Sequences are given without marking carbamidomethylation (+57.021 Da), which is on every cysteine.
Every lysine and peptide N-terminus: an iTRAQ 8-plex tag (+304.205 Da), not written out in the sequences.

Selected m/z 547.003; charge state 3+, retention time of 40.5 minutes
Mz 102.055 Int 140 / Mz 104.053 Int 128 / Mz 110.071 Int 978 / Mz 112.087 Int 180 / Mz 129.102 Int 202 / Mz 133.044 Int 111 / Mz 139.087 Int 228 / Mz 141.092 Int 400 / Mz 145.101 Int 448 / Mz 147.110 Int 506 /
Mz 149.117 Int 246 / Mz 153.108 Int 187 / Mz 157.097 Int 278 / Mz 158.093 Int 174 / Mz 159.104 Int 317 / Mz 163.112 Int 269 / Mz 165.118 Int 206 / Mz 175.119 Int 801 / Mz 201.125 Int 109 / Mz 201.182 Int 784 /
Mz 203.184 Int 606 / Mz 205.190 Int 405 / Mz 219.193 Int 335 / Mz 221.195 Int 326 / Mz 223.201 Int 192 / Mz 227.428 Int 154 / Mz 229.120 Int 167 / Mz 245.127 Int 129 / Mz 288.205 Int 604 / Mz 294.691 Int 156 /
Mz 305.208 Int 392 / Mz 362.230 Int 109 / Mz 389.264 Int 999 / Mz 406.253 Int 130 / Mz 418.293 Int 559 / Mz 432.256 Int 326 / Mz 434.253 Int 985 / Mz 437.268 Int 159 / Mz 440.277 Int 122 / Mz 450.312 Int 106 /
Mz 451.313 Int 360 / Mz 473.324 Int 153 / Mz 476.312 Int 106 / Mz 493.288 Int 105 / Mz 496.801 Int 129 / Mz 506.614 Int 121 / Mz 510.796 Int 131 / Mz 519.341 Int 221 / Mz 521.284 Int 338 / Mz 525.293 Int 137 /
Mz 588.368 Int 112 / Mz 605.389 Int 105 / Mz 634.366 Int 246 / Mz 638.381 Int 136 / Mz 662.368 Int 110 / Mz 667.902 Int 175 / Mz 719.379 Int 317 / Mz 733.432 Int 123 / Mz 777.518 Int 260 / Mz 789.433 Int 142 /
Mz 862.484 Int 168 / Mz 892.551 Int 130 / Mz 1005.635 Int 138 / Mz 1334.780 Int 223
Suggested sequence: ESILDGLKR
Probability: 50%
Close rivals: ESLIDGIKR - 50%
Neutral mass: 1637.987 Da
Peak assignments (top candidate):
102.055,immonium E
112.087,immonium R-NH3
158.093,y1-NH3
175.119,y1
389.264,y4++
406.253,a1
434.253,b1
493.288,a2
521.284,b2
634.366,b3
777.518,y4
862.484,b5
892.551,y5
1005.635,y6

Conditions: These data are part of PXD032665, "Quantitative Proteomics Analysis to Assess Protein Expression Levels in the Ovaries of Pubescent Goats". The origin of the sample is Capra hircus. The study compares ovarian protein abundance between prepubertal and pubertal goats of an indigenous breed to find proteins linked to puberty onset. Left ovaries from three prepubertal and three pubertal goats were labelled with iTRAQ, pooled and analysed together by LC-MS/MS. Proteins were cut into peptides with trypsin. Tandem mass spectra were obtained on Q Exactive HF.